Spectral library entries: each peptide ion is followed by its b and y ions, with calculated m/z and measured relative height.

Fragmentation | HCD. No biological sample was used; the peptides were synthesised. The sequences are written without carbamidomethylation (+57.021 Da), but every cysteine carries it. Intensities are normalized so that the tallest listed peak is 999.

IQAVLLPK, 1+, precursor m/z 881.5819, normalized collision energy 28
Mz 147.113 | relInt 20 | assignment y1,
Mz 242.150 | relInt 140 | assignment b2,
Mz 244.166 | relInt 320 | assignment y2,
Mz 313.187 | relInt 260 | assignment b3,
Mz 357.250 | relInt 240 | assignment y3,
Mz 412.255 | relInt 569 | assignment b4,
Mz 470.334 | relInt 180 | assignment y4,
Mz 525.340 | relInt 999 | assignment b5,
Mz 569.402 | relInt 50 | assignment y5,
Mz 638.424 | relInt 470 | assignment b6,
Mz 640.439 | relInt 70 | assignment y6

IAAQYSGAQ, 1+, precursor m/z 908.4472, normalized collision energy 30
Mz 147.076 | relInt 789 | assignment y1,
Mz 185.128 | relInt 789 | assignment b2,
Mz 218.114 | relInt 450 | assignment y2,
Mz 256.166 | relInt 480 | assignment b3,
Mz 275.135 | relInt 440 | assignment y3,
Mz 362.167 | relInt 619 | assignment y4,
Mz 384.224 | relInt 799 | assignment b4,
Mz 525.230 | relInt 999 | assignment y5,
Mz 547.287 | relInt 480 | assignment b5,
Mz 634.320 | relInt 300 | assignment b6,
Mz 691.341 | relInt 270 | assignment b7,
Mz 724.326 | relInt 400 | assignment y7,
Mz 762.378 | relInt 320 | assignment b8

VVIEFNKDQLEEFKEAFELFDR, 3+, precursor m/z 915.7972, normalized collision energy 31
Mz 175.119 | relInt 430 | assignment y1,
Mz 199.144 | relInt 999 | assignment b2,
Mz 290.146 | relInt 70 | assignment y2,
Mz 312.228 | relInt 200 | assignment b3,
Mz 437.214 | relInt 130 | assignment y3,
Mz 441.271 | relInt 160 | assignment b4,
Mz 537.285 | relInt 30 | assignment b9++,
Mz 550.298 | relInt 250 | assignment y4,
Mz 577.796 | relInt 120 | assignment y9++,
Mz 588.339 | relInt 40 | assignment b5,
Mz 651.330 | relInt 130 | assignment y10++,
Mz 658.348 | relInt 20 | assignment b11++,
Mz 679.341 | relInt 190 | assignment y5,
Mz 702.382 | relInt 20 | assignment b6,
Mz 715.851 | relInt 50 | assignment y11++,
Mz 722.870 | relInt 20 | assignment b12++,
Mz 780.372 | relInt 40 | assignment y12++,
Mz 826.409 | relInt 380 | assignment y6,
Mz 830.477 | relInt 10 | assignment b7,
Mz 836.914 | relInt 30 | assignment y13++,
Mz 897.446 | relInt 569 | assignment y7,
Mz 900.944 | relInt 70 | assignment y14++,
Mz 924.973 | relInt 50 | assignment b15++,
Mz 945.504 | relInt 60 | assignment b8,
Mz 958.457 | relInt 130 | assignment y15++,
Mz 960.491 | relInt 30 | assignment b16++,
Mz 1022.505 | relInt 140 | assignment y16++,
Mz 1026.489 | relInt 739 | assignment y8,
Mz 1073.563 | relInt 70 | assignment b9,
Mz 1079.526 | relInt 220 | assignment y17++,
Mz 1153.060 | relInt 260 | assignment y18++,
Mz 1154.584 | relInt 320 | assignment y9,
Mz 1186.647 | relInt 30 | assignment b10,
Mz 1217.582 | relInt 230 | assignment y19++,
Mz 1274.124 | relInt 230 | assignment y20++,
Mz 1301.652 | relInt 160 | assignment y10,
Mz 1315.689 | relInt 30 | assignment b11,
Mz 1323.658 | relInt 10 | assignment y21++,
Mz 1430.695 | relInt 110 | assignment y11,
Mz 1444.732 | relInt 30 | assignment b12,
Mz 1559.738 | relInt 110 | assignment y12,
Mz 1591.800 | relInt 30 | assignment b13,
Mz 1672.822 | relInt 40 | assignment y13,
Mz 1800.880 | relInt 30 | assignment y14,
Mz 1915.907 | relInt 40 | assignment y15

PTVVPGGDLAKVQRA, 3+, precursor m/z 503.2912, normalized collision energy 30
Mz 199.108 | relInt 100 | assignment b2,
Mz 298.176 | relInt 110 | assignment b3,
Mz 301.193 | relInt 20 | assignment y5++,
Mz 374.215 | relInt 30 | assignment y3,
Mz 397.245 | relInt 50 | assignment b4,
Mz 473.283 | relInt 90 | assignment y4,
Mz 507.788 | relInt 60 | assignment y10++,
Mz 556.315 | relInt 999 | assignment y11++,
Mz 601.378 | relInt 60 | assignment y5,
Mz 605.849 | relInt 150 | assignment y12++,
Mz 655.383 | relInt 60 | assignment y13++,
Mz 672.415 | relInt 40 | assignment y6,
Mz 705.907 | relInt 60 | assignment y14++,
Mz 723.367 | relInt 30 | assignment b8,
Mz 785.499 | relInt 20 | assignment y7,
Mz 1014.569 | relInt 20 | assignment y10,
Mz 1111.622 | relInt 70 | assignment y11

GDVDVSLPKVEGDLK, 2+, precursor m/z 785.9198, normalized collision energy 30
Mz 147.113 | relInt 230 | assignment y1,
Mz 173.056 | relInt 40 | assignment b2,
Mz 260.197 | relInt 400 | assignment y2,
Mz 272.124 | relInt 120 | assignment b3,
Mz 375.224 | relInt 20 | assignment y3,
Mz 387.151 | relInt 549 | assignment b4,
Mz 432.245 | relInt 90 | assignment y4,
Mz 443.256 | relInt 50 | assignment y8++,
Mz 486.219 | relInt 150 | assignment b5,
Mz 543.314 | relInt 80 | assignment y10++,
Mz 561.288 | relInt 130 | assignment y5,
Mz 573.251 | relInt 110 | assignment b6,
Mz 592.848 | relInt 150 | assignment y11++,
Mz 650.361 | relInt 150 | assignment y12++,
Mz 660.356 | relInt 80 | assignment y6,
Mz 686.336 | relInt 60 | assignment b7,
Mz 699.896 | relInt 200 | assignment y13++,
Mz 757.409 | relInt 60 | assignment y14++,
Mz 788.451 | relInt 30 | assignment y7,
Mz 885.504 | relInt 999 | assignment y8,
Mz 998.588 | relInt 210 | assignment y9,
Mz 1010.552 | relInt 50 | assignment b10,
Mz 1085.620 | relInt 629 | assignment y10,
Mz 1139.594 | relInt 60 | assignment b11,
Mz 1184.688 | relInt 100 | assignment y11,
Mz 1299.715 | relInt 120 | assignment y12,
Mz 1311.643 | relInt 250 | assignment b13,
Mz 1424.727 | relInt 30 | assignment b14